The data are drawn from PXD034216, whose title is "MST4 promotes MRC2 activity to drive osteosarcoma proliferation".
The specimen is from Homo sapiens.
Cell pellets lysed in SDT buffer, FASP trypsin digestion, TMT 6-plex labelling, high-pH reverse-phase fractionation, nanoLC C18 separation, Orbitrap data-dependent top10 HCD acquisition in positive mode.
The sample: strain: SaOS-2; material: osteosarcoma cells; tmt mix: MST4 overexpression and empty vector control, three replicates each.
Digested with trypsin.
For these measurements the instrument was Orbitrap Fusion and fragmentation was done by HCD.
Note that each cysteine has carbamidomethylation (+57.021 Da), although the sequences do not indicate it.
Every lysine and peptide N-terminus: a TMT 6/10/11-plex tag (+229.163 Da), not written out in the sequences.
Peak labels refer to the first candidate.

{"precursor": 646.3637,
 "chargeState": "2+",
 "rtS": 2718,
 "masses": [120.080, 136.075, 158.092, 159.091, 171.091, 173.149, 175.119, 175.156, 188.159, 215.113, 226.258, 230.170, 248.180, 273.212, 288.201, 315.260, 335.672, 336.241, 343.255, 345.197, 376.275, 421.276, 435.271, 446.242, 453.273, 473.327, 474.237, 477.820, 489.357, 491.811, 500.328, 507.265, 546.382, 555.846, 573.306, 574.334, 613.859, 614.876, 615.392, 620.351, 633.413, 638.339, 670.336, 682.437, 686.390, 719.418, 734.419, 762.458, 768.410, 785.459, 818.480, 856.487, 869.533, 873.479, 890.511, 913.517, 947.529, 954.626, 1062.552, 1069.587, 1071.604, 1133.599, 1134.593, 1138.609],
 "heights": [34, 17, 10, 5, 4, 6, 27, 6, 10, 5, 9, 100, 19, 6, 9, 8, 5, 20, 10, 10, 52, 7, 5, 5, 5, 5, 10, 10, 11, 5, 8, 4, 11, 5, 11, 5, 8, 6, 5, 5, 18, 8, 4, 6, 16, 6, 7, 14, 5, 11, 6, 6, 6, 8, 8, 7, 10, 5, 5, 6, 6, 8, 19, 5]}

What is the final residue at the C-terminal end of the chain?
Residue: arginine (R).

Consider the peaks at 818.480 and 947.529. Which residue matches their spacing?
The gap amounts to 129.049; the matching residue is glutamate (E) at residue mass 129.043.

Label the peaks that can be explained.
175.119 (y1+ +R) | 507.265 (y5+) | 719.418 (y7+ +LV) | 818.480 (y8+ +V) | 947.529 (y9+ +E) | 345.197 (b1+ +D) | 474.237 (b2+ +E) | 573.306 (b3+ +V) | 686.390 (b4+ +L) | 785.459 (b5+ +V) | 856.487 (b6+ +A) | 913.517 (b7+ +G) | 158.092 (y1-NH3+) | 215.113 (y2-NH3+) | 446.242 (a2+) | 120.080 (imm(F)) | 230.170 (intact tag)

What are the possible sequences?
DEVLVAGFGR
Chance of being right: 99%

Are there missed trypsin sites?
No missed sites.